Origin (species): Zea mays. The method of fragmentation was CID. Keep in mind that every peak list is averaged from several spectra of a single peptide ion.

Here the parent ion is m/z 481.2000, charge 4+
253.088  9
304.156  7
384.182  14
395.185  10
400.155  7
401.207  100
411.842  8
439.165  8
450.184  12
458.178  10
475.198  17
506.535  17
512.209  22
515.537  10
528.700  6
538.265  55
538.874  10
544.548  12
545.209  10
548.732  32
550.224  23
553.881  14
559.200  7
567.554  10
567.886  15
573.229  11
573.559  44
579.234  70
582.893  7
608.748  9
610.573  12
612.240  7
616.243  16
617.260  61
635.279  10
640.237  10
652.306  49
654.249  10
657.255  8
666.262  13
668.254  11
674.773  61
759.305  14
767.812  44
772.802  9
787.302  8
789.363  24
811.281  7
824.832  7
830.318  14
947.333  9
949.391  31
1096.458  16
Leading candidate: GESNWDHFC[Carbamidomethyl]HNHPER, probability 0.99
Modified residues: carbamidomethylation on C9
Calculated mass: 1920.7710 Da
Protein's organism: Zea mays
Order taken from the database: G1-E2, E14-R15
Peak identities: y3+ 401.207, y13+++ 579.234, y9++ 617.260, y10++ 674.773, y4+ 538.265, y5+ 652.306, y11++ 767.812, y8++ 548.732, y7+ 949.391, y6+ 789.363, y12+++ 550.224, y11+++ 512.209, y7++ 475.198, y8+ 1096.458, y11-NH3++ 759.305, y3-NH3+ 384.182, y10-NH3++ 666.262, y10+++ 450.184, y5-NH3+ 635.279, y6++ 395.185, y9-NH3++ 608.748, int(DH) 253.088, int(WDH) 439.165, y9+++ 411.842, y12++ 824.832, int(DHF) 400.155, y2+ 304.156, int(FC[Carbamidomethyl]HN) 559.200